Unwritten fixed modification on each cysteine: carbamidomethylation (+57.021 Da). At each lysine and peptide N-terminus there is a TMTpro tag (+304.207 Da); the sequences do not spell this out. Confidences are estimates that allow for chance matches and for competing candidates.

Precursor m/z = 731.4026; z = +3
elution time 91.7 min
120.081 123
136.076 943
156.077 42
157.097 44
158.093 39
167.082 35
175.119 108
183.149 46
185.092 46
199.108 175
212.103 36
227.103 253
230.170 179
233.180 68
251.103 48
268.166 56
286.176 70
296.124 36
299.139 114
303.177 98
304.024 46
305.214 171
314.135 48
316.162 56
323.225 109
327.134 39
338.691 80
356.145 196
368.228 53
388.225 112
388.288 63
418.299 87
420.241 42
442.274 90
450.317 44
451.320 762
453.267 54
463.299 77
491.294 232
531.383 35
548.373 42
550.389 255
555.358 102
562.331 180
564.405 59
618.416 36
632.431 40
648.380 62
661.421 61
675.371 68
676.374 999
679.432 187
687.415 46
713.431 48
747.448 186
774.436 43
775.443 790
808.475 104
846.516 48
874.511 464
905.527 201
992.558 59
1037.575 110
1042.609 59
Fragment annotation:
451.320: y1
550.389: y2
679.432: y3
808.475: y4
905.527: y5
453.267: y5++
992.558: y6
491.294: b1
562.331: b2
676.374: b3
775.443: b4
874.511: b5
1037.575: b6
661.421: y3-H2O
463.299: a1
648.380: a3
747.448: a4
846.516: a5
157.097: int SP-CO
167.082: int SP-H2O
185.092: int SP
199.108: int PE-CO
227.103: int PE
251.103: int YS
296.124: int SPE-H2O
299.139: int YY-CO
314.135: int SPE
327.134: int YY
356.145: int PEE
136.076: imm(Y)
305.214: cleaved tag
Leading candidate: WANVVYYSPEEVK - 99%
Chemical formula: C91[13C]14H156N18[15N]4O28
Calculated mass: 2191.1811 Da
Precursor mass error: +2.2 ppm
Matched intensity: 76%
Backbone bonds with an ion: 12 of 12
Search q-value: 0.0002
Protein match: Serum paraoxonase/arylesterase 2 (Pon2, Q6AXM8)
Residues: 201-213
Species: Rattus norvegicus
Measured neutral mass: 2191.186 Da

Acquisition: Material from Rattus norvegicus was analysed. Digestion: trypsin. MS2 spectra: HCD, acquired on Q Exactive HF.